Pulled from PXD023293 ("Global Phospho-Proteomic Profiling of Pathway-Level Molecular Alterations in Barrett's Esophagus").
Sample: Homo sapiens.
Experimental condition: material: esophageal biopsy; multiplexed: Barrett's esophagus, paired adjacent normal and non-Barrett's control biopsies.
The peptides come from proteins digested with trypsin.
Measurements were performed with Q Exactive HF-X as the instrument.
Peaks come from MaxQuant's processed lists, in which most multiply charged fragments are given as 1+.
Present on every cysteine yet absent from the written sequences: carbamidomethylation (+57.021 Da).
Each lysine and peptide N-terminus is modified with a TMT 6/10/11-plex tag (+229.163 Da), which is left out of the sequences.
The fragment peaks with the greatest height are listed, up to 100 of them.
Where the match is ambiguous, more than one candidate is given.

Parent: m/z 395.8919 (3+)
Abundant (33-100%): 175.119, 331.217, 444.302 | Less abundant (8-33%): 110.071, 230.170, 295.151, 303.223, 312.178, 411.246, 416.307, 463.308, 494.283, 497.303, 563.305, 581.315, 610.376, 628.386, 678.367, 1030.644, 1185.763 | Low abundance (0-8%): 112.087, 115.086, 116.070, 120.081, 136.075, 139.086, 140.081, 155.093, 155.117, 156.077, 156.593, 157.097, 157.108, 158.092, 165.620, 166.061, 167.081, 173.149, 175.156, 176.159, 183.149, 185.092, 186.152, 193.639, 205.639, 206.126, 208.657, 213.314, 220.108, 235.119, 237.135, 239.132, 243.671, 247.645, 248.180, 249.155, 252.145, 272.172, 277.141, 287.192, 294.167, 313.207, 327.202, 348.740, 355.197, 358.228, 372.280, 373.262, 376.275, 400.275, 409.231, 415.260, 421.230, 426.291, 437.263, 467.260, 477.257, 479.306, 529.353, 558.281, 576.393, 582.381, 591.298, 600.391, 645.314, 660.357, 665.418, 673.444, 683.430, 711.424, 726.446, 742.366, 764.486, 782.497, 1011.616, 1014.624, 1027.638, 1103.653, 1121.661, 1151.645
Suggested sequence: TLPSM[+15.9949]VHR
Confidence: almost certain
Formula: C48[13C]4H89N14[15N]O14S
Source protein: ADP-ribosylation factor GTPase-activating protein 1 (ARFGAP1, Q8N6T3)
Observed mass: 1184.654 Da
Order taken from the database: none
Annotation:
| m/z | ion |
|---|---|
| 175.119 | y1 |
| 312.178 | y2 |
| 156.593 | y2++ |
| 411.246 | y3 |
| 206.126 | y3++ |
| 558.281 | y4 |
| 645.314 | y5 |
| 742.366 | y6 |
| 331.217 | b1 |
| 444.302 | b2 |
| 628.386 | b4 |
| 157.108 | y1-H2O |
| 158.092 | y1-NH3 |
| 294.167 | y2-H2O |
| 295.151 | y2-NH3 |
| 494.283 | y4-CH4SO |
| 581.315 | y5-CH4SO |
| 678.367 | y6-CH4SO |
| 426.291 | b2-H2O |
| 610.376 | b4-H2O |
| 711.424 | b5-CH4SO |
| 303.223 | a1 |
| 416.307 | a2 |
| 600.391 | a4 |
| 157.097 | PS-CO internal |
| 167.081 | PS-H2O internal |
| 185.092 | PS internal |
| 237.135 | VH internal |
| 110.071 | Imm-H |
| 112.087 | Imm-R-NH3 |
| 230.170 | tag ion |